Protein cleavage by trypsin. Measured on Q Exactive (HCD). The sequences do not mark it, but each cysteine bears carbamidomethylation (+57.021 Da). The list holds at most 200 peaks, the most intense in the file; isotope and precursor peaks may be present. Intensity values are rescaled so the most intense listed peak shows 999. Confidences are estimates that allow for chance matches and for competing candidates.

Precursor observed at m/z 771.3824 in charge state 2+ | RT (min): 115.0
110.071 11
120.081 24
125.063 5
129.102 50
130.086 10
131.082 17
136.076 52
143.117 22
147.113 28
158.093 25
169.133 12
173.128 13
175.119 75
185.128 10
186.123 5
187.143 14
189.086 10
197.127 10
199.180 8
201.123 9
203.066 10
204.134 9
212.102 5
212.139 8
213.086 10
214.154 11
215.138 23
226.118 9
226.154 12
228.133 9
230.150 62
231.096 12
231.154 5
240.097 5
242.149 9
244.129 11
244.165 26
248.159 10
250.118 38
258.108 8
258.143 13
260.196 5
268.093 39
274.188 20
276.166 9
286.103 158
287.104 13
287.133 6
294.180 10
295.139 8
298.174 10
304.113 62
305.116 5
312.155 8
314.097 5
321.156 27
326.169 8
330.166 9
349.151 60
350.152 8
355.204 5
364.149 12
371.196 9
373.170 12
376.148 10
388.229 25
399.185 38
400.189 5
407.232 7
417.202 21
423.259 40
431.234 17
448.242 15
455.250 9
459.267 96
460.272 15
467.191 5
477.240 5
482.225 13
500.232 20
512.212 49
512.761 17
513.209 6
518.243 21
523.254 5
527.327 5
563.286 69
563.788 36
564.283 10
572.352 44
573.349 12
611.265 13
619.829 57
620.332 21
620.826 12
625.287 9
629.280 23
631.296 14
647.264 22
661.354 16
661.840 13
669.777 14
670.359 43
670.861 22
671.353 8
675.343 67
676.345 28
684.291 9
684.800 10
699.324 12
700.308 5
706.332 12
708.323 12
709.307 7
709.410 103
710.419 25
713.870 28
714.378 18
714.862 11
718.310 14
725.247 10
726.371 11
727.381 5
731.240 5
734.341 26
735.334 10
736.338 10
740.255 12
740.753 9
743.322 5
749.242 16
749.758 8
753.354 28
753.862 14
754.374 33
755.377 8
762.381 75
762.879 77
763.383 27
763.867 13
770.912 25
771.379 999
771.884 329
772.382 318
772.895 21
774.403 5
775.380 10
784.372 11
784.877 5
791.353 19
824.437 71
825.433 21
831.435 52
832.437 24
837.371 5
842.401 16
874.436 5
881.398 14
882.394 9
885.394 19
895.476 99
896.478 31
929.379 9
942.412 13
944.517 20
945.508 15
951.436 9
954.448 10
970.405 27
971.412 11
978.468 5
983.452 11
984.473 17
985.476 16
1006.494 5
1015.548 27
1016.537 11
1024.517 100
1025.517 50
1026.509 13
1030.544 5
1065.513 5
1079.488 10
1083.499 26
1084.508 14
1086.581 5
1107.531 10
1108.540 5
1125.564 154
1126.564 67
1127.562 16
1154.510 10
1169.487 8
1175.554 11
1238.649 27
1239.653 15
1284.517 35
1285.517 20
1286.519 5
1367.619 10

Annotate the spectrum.
| m/z | ion |
|---|---|
| 110.071 | Imm-H |
| 158.093 | y1-NH3 |
| 175.119 | y1 |
| 185.128 | int(IA) |
| 187.143 | int(TL-CO) |
| 189.086 | int(ST) |
| 197.127 | int(TL-H2O) |
| 203.066 | b2 |
| 213.086 | int(TE-H2O) |
| 215.138 | int(TL) |
| 231.096 | int(TE) |
| 274.188 | y2 |
| 286.103 | b3-H2O |
| 287.104 | b3-H2O iso1 |
| 304.113 | b3 |
| 305.116 | b3 iso1 |
| 388.229 | y3 |
| 399.185 | b4-H2O |
| 400.189 | b4-H2O iso1 |
| 417.202 | b4 |
| 448.242 | y8++ |
| 459.267 | y4 |
| 460.272 | y4 iso1 |
| 500.232 | b5-H2O |
| 512.761 | y9++ |
| 518.243 | b5 |
| 563.286 | y10++ |
| 563.788 | y10++ iso1 |
| 572.352 | y5 |
| 619.829 | y11++ |
| 620.332 | y11++ iso1 |
| 629.280 | b6-H2O |
| 661.354 | y12-H2O++ |
| 661.840 | y12-NH3++ |
| 670.359 | y12++ |
| 670.861 | y12++ iso1 |
| 700.308 | b7-H2O |
| 709.410 | y6 |
| 710.419 | y6 iso1 |
| 713.870 | y13++ |
| 762.381 | parent-H2O++ |
| 762.879 | parent-NH3++ |
| 763.383 | parent-NH3++ iso1 |
| 771.379 | parent++ |
| 771.884 | parent++ iso1 |
| 772.382 | parent++ iso2 |
| 824.437 | y7 |
| 825.433 | y7 iso1 |
| 895.476 | y8 |
| 896.478 | y8 iso1 |
| 942.412 | a9 |
| 970.405 | b9 |
| 971.412 | b9 iso1 |
| 1006.494 | y9-H2O |
| 1024.517 | y9 |
| 1025.517 | y9 iso1 |
| 1083.499 | b10 |
| 1084.508 | b10 iso1 |
| 1125.564 | y10 |
| 1126.564 | y10 iso1 |
| 1127.562 | y10 iso2 |
| 1238.649 | y11 |
| 1239.653 | y11 iso1 |

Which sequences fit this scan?
DSTLTEADHIANVR - very high, 99%

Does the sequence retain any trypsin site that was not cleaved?
No.

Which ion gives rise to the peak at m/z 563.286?
The peak at m/z 563.286 is the ion y10++, which here means the last 10 residues (TEADHIANVR), charge 2+.